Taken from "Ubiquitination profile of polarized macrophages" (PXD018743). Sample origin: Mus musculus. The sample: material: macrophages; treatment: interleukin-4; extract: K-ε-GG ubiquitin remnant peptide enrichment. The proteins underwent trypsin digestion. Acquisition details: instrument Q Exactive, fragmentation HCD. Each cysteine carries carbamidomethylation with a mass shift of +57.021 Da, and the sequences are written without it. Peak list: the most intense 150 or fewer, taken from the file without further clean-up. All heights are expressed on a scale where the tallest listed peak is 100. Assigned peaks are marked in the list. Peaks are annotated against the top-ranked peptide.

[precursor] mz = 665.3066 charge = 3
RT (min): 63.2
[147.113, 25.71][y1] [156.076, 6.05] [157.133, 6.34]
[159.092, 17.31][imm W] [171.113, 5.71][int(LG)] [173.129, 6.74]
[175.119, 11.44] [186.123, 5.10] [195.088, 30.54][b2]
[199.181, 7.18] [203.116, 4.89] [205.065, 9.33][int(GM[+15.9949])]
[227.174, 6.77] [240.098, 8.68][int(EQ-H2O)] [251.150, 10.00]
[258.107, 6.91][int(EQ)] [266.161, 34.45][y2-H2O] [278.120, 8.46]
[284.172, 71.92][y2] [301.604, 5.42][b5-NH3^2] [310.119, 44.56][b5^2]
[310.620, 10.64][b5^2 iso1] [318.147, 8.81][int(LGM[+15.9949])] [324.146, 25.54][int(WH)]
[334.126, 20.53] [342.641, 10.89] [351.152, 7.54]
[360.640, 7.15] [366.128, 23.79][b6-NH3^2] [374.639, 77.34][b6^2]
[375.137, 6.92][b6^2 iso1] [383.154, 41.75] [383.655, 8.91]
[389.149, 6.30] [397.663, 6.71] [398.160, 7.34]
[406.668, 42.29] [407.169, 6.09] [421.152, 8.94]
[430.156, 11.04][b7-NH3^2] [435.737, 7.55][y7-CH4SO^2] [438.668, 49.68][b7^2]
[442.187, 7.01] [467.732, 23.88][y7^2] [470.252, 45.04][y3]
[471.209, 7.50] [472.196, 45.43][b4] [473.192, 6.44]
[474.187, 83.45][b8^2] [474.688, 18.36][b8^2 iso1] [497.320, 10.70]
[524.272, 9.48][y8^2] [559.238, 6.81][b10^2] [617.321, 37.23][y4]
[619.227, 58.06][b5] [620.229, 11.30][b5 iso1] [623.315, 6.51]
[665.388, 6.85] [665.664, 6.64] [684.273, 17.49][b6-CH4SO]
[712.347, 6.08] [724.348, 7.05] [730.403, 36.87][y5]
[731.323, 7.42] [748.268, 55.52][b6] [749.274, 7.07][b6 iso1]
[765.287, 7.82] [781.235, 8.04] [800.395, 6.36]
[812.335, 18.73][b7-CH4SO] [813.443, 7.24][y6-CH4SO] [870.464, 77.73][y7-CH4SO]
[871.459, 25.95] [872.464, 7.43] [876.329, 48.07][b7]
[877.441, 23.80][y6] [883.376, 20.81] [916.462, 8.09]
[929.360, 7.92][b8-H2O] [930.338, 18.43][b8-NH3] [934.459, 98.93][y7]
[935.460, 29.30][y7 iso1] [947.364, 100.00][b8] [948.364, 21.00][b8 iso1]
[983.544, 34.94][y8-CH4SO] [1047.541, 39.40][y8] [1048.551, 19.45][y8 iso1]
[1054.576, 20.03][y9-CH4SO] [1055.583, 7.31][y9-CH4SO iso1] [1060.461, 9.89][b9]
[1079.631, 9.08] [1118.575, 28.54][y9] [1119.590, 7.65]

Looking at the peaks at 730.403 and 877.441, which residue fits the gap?
The two peaks differ by 147.038; this matches methionine (M) with oxidation, residue mass 147.035.

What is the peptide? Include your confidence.
HGYNM[+15.9949]EQALGM[+15.9949]LFWHK
Chance of being right: 0.99

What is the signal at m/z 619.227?
The peak at m/z 619.227 is b5: the first 5 residues (HGYNM), charge 1+.